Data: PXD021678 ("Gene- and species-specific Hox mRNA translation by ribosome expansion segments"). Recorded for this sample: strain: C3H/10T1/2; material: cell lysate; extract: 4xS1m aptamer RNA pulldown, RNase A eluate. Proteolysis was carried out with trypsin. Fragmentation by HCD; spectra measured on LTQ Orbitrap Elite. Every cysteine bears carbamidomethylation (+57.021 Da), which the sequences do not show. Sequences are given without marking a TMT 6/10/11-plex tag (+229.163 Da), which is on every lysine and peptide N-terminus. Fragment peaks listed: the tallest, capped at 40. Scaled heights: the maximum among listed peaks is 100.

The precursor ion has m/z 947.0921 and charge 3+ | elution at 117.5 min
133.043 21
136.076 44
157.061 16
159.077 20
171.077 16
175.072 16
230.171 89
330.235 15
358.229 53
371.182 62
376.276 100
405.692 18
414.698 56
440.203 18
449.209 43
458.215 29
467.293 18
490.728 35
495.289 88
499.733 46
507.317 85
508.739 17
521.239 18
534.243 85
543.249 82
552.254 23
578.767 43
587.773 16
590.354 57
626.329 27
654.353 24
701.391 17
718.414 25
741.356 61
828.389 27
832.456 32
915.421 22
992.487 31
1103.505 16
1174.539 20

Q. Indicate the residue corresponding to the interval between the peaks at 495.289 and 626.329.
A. The spacing of 131.040 matches methionine (M), whose residue mass is 131.040.

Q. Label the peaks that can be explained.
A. 376.28 y1, 507.32 y2, 654.35 y3, 358.23 b1, 495.29 b2, 626.33 b3, 741.36 b4, 371.18 b4(2+), 828.39 b5, 414.70 b5(2+), 915.42 b6, 458.22 b6(2+), 508.74 b7(2+), 1103.51 b8, 552.25 b8(2+), 1174.54 b9, 587.77 b9(2+), 590.35 y3-CH4SO, 718.41 y4-CH4SO, 832.46 y5-CH4SO, 992.49 y6-CH4SO, 405.69 b5-H2O(2+), 449.21 b6-H2O(2+), 499.73 b7-H2O(2+), 543.25 b8-H2O(2+), 578.77 b9-H2O(2+), 330.24 a1, 467.29 a2, 157.06 internal-SS-H2O, 159.08 internal-SA, 175.07 internal-SS, 133.04 imm(C(cam)), 136.08 imm(Y), 230.17 intact tag

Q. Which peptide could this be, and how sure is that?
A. QHMDSSTSAASSSNYCNQM(ox)MK
P(correct): 0.98

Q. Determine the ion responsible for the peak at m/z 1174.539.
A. m/z 1174.539: b9, the first 9 residues (QHMDSSTSA), charge 1+.

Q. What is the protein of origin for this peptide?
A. Ribonuclease pancreatic (RNASE1, P61823, Bos taurus), residues 37 to 57.

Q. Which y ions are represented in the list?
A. y1, y2 and y3.

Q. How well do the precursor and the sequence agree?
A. A theoretical m/z of 947.0888 puts the error at +3.4 ppm.